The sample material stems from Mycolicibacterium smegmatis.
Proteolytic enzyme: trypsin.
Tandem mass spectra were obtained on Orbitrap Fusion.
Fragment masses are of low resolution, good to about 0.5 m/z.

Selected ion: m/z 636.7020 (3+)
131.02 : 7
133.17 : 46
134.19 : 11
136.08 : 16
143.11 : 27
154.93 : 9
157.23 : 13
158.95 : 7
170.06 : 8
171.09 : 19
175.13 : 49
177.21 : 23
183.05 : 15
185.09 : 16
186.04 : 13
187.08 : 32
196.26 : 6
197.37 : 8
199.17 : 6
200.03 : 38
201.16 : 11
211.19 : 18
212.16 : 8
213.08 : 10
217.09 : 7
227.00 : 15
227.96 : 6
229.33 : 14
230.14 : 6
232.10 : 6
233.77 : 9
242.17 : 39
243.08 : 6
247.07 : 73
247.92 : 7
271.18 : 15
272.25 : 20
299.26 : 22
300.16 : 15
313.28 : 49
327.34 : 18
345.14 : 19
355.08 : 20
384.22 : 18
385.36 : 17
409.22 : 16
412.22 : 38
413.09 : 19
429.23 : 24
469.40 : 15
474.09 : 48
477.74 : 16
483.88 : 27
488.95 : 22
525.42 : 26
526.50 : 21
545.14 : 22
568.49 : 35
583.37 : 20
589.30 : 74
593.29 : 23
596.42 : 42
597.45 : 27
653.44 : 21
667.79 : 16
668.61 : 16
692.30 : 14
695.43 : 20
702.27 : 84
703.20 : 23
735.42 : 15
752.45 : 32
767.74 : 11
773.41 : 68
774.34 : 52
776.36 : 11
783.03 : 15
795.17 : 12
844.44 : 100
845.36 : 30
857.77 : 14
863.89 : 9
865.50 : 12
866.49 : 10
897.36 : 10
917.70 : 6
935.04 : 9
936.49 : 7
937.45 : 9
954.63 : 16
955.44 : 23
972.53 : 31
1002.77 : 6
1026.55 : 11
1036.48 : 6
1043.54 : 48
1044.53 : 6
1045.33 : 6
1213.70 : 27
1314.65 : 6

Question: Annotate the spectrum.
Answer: y1 = 175.13 | y3 = 345.14 | y4 = 474.09 | y5 = 589.30 | y6 = 702.27 | y7 = 773.41 | y8 = 844.44 | y9 = 972.53 | y10 = 1043.54 | y12 = 1213.70 | y14++ = 692.30 | b2 = 171.09 | b6 = 525.42 | b7 = 596.42 | b8 = 695.43 | b9 = 752.45 | b10 = 865.50 | b11 = 936.49 | b13++ = 568.49 | y9-NH3 = 955.44 | y10-NH3 = 1026.55 | a2 = 143.11 | y6 isotope = 703.20 | y8 isotope = 845.36 | y10 isotope = 1044.53

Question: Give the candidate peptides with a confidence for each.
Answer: LGIAAVAVGIAQAALDEAVR
Chance of being right: 0.99
Next best: nothing close

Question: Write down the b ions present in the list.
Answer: b2, b6, b7, b8, b9, b10, b11 and b13.

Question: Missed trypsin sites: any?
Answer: No site was missed.